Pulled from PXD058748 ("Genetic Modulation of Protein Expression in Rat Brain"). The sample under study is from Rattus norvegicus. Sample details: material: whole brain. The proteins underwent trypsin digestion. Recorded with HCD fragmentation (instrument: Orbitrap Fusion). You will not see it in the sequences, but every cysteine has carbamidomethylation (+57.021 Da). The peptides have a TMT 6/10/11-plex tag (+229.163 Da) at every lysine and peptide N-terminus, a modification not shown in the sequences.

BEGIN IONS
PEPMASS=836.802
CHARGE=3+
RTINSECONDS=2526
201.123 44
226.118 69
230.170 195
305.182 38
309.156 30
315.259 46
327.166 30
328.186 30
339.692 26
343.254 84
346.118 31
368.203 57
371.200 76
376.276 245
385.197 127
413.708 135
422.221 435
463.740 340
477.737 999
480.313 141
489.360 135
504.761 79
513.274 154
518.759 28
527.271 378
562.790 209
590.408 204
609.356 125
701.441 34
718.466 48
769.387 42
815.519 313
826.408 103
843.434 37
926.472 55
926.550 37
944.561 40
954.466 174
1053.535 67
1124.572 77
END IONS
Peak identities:
y1 +K	376.28
y2 +L	489.36
y3 +T	590.41
y4 +Q	718.47
y5 +P	815.52
y6 +E	944.56
b1 +I	343.25
b2 +H	480.31
b3 +E	609.36
b3++	305.18
b4 +C	769.39
b4++	385.20
b5 +G	826.41
b5++	413.71
b6 +Q	954.47
b6++	477.74
b7 +V	1053.54
b7++	527.27
b8 +A	1124.57
b8++	562.79
y4-NH3	701.44
y6-H2O	926.55
b7-NH3++	518.76
a1	315.26
a6	926.47
int PQ	226.12
int PQT-H2O	309.16
int PQT	327.17
int VLD	328.19
int CGQ	346.12
intact tag	230.17
Candidate: IHECGQVAVLDIEPQTLK - 0.99
Modified residues: only the fixed ones
Calculated monoisotopic mass: 2507.3823 Da
Cleavages seen: 14 of 17